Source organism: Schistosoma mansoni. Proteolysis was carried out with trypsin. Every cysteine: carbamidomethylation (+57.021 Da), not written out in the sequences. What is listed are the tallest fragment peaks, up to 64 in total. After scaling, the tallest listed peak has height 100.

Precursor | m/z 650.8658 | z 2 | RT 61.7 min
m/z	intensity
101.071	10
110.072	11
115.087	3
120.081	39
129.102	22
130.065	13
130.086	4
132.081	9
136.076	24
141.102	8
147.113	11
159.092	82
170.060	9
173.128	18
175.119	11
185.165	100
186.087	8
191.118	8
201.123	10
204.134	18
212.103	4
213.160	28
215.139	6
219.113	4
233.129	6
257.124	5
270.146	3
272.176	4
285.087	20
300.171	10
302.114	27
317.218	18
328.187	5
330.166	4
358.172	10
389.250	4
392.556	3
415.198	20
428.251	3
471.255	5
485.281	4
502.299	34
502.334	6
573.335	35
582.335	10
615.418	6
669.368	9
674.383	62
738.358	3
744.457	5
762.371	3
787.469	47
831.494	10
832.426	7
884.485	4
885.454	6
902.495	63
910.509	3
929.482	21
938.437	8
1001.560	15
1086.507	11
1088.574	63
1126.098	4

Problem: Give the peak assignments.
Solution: {"147.113": "y1 +K", "204.134": "y2 +G", "317.218": "y3 +L", "502.299": "y5 +GQ", "573.335": "y6 +A", "674.383": "y7 +T", "787.469": "y8 +L", "902.495": "y9 +D", "1088.574": "y10 +W", "213.160": "b2 +VL", "129.102": "y1-H2O", "130.086": "y1-NH3", "428.251": "y4-NH3", "884.485": "y9-H2O", "185.165": "a2", "186.087": "internal-GQ", "215.139": "internal-LT", "257.124": "internal-AGQ", "272.176": "internal-LW-CO", "300.171": "internal-LW", "302.114": "internal-WD", "330.166": "internal-DLT", "358.172": "internal-TAGQ", "415.198": "internal-LWD", "101.071": "Imm-Q", "159.092": "Imm-W"}

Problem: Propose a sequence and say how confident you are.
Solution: VLWDLTAGQLGK (prob. 99%)